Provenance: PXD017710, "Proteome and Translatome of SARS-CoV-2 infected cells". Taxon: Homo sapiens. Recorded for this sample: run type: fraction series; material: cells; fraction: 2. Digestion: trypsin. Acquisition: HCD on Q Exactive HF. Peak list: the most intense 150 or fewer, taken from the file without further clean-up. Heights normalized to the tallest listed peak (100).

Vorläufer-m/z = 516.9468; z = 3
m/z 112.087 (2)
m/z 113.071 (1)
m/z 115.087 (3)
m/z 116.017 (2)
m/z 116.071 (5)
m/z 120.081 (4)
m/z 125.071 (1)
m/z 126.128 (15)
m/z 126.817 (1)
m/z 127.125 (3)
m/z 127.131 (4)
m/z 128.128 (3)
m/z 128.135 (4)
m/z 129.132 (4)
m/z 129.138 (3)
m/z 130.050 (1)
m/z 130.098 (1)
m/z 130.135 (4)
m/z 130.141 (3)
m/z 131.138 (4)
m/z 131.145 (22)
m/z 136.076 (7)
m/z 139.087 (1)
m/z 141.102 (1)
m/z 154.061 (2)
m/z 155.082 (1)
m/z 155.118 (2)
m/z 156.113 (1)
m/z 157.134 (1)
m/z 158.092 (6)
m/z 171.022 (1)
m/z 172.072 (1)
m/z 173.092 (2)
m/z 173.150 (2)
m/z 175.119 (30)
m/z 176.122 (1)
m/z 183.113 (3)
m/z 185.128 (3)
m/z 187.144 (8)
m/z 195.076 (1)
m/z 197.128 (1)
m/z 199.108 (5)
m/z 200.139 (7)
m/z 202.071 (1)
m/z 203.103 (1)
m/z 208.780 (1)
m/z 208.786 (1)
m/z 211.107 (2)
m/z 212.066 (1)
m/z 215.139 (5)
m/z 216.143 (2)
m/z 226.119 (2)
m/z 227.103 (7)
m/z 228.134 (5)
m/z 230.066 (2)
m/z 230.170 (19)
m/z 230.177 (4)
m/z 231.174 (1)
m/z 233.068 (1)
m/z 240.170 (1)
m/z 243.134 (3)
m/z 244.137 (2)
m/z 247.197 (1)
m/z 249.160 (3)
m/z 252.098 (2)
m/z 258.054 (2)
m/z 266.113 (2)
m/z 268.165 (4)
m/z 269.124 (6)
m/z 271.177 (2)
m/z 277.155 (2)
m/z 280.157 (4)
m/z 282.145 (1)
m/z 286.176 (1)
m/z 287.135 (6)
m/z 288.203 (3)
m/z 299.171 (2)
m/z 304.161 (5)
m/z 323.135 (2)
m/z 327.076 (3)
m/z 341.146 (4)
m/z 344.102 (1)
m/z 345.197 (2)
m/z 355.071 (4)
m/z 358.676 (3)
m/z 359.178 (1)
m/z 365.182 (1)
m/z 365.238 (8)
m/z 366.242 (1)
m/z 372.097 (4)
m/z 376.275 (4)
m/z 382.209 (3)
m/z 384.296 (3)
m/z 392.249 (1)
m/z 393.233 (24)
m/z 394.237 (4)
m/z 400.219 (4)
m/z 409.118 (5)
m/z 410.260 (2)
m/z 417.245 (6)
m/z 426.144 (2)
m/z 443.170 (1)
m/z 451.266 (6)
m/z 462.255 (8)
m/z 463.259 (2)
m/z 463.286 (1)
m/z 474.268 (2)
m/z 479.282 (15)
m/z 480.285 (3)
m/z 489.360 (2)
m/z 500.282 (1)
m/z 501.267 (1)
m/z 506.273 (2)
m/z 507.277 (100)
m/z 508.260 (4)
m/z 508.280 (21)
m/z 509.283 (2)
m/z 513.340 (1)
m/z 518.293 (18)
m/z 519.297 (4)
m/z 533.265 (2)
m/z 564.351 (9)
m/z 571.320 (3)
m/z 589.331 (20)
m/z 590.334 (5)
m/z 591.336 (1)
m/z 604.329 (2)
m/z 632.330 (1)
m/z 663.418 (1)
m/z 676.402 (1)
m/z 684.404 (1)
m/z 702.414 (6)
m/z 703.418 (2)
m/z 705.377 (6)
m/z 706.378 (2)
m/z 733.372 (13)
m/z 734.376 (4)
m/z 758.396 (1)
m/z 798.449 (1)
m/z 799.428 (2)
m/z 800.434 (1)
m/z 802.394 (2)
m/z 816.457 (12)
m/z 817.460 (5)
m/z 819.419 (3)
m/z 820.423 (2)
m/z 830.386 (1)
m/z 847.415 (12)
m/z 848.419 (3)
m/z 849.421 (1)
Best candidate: (+229.16)-YNPENLATLER - 99%
Theoretical neutral mass: 1547.8147 Da | Precursor mass error: +2.5 ppm | Matched intensity: 73% | Bond coverage: 9 of 10 | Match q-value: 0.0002 | From protein: Eukaryotic translation initiation factor 3 subunit K (EIF3K, Q9UBQ5) | Protein's organism: Homo sapiens | Order taken from the database: A7-T8
Ions assigned:
m/z 112.087: imm(R-NH3)
m/z 126.128: reporter ion
m/z 127.125: reporter ion
m/z 127.131: reporter ion
m/z 128.128: reporter ion
m/z 128.135: reporter ion
m/z 129.132: reporter ion
m/z 129.138: reporter ion
m/z 130.135: reporter ion
m/z 130.141: reporter ion
m/z 131.138: reporter ion
m/z 131.145: reporter ion
m/z 136.076: imm(Y)
m/z 155.082: int. AT-H2O
m/z 157.134: int. LA-CO
m/z 158.092: y1-NH3
m/z 173.092: int. AT
m/z 175.119: y1
m/z 176.122: y1 isotope
m/z 185.128: int. LA
m/z 187.144: int. TL-CO
m/z 197.128: int. TL-H2O
m/z 199.108: int. PE-CO
m/z 200.139: int. NL-CO
m/z 215.139: int. TL
m/z 216.143: int. TL isotope
m/z 227.103: int. PE
m/z 228.134: int. NL
m/z 230.170: intact tag
m/z 231.174: intact tag isotope
m/z 243.134: int. LE
m/z 268.165: int. LAT-H2O
m/z 286.176: int. LAT
m/z 287.135: y2-NH3
m/z 299.171: int. NLA
m/z 304.161: y2
m/z 323.135: int. NPE-H2O
m/z 341.146: int. NPE
m/z 365.238: a1
m/z 366.242: a1 isotope
m/z 393.233: b1
m/z 394.237: b1 isotope
m/z 400.219: y3-NH3
m/z 417.245: y3
m/z 479.282: a2
m/z 480.285: a2 isotope
m/z 500.282: y4-H2O
m/z 501.267: y4-NH3
m/z 507.277: b2
m/z 508.280: b2 isotope
m/z 509.283: b2 2nd isotope
m/z 571.320: y5-H2O
m/z 589.331: y5
m/z 590.334: y5 isotope
m/z 591.336: y5 2nd isotope
m/z 604.329: b3
m/z 684.404: y6-H2O
m/z 702.414: y6
m/z 703.418: y6 isotope
m/z 705.377: a4
m/z 706.378: a4 isotope
m/z 733.372: b4
m/z 734.376: b4 isotope
m/z 798.449: y7-H2O
m/z 799.428: y7-NH3
m/z 800.434: y7-NH3 isotope
m/z 816.457: y7
m/z 817.460: y7 isotope
m/z 819.419: a5
m/z 820.423: a5 isotope
m/z 830.386: b5-NH3
m/z 847.415: b5
m/z 848.419: b5 isotope
m/z 849.421: b5 2nd isotope